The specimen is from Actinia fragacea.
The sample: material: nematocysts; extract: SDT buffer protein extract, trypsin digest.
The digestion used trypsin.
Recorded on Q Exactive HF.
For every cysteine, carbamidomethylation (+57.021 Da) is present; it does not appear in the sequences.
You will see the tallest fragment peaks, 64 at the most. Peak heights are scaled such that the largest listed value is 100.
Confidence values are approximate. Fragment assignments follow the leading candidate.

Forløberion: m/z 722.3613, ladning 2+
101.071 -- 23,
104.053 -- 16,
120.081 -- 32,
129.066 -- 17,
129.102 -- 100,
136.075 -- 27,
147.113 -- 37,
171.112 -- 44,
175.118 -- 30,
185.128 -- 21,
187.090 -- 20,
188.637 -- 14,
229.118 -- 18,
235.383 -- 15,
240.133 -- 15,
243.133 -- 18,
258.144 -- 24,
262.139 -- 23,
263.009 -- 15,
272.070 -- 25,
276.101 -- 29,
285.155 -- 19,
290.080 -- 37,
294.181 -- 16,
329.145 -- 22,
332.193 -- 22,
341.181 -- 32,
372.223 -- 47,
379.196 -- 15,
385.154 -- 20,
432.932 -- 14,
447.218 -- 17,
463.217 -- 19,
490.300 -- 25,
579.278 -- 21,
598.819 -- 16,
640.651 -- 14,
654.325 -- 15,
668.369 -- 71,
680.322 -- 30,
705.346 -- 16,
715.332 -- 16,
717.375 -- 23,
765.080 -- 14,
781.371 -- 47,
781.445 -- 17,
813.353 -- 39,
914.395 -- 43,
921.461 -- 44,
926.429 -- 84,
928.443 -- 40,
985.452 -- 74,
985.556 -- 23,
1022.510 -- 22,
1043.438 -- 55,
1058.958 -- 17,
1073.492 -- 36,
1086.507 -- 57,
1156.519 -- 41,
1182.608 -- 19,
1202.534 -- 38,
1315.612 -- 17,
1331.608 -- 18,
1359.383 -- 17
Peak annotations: Imm-Q (101.071), Imm-F (120.081), y1 (175.118), y6 (715.332), y8 (926.429), y9 (1073.492), y10 (1202.534), y11 (1315.612)
Candidate: KIEFPNPDQEAR (very likely)
Mods: none
Monoisotopic mass: 1442.7154 Da
Error: -5.1 ppm
Explained intensity: 15%
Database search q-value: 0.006
Precursor neutral mass: 1442.708 Da
Residues the ladder does not order: P5-N6, P7-A11